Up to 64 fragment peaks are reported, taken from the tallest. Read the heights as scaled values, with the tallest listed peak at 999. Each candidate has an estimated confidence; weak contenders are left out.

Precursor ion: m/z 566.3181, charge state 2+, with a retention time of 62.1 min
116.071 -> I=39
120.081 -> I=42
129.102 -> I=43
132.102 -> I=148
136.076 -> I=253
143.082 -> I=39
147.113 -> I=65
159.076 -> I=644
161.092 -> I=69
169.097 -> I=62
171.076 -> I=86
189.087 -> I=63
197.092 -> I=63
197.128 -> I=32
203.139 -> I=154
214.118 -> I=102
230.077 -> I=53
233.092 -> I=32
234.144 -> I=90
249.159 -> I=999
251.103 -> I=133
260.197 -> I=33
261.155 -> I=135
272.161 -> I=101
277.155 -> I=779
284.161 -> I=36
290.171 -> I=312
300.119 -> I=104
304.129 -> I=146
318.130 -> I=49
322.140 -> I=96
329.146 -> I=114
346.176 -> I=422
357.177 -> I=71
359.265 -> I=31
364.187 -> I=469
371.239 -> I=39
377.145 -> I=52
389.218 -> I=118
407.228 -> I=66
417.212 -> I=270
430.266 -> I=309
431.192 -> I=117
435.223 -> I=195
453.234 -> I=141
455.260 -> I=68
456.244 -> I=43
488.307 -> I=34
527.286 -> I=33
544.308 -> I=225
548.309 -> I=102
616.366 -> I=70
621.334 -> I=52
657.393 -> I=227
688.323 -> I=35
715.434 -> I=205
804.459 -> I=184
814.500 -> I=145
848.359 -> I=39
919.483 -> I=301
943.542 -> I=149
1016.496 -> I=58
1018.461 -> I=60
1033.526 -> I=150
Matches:
* STEVVQEVLK (fairly high)
Mods: none | Theoretical neutral mass: 1130.6183 Da | Precursor mass error: +3.0 ppm | Intensity explained: 12% | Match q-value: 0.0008 | Measured neutral mass: 1130.622 Da | Order taken from the database: S1-T2
Ions assigned:
mz,ion
129.102,y1-H2O
147.113,y1
161.092,a2
171.076,b2-H2O
189.087,b2
260.197,y2
300.119,b3-H2O
318.130,b3
359.265,y3
488.307,y4
616.366,y5
715.434,y6
814.500,y7
943.542,y8
Further peaks fit a co-eluting peptide: VNDFINPVSK/2 at m/z 566.80, with b2 214.118, y2 234.144, b3 329.146, y4 430.266, y5 544.308, y6 657.393, y7 804.459, y8 919.483, y9 1033.526

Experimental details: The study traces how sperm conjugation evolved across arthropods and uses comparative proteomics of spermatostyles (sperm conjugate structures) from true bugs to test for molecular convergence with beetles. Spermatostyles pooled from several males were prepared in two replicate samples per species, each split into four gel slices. Sample details: organism: Cuerna striata; material: spermatostyles (pooled from several males); extract: SDS-PAGE gel slice, in-gel tryptic digest; fraction: gel slice 3. Enzymatic digestion was performed using trypsin. Run on Orbitrap Fusion Lumos.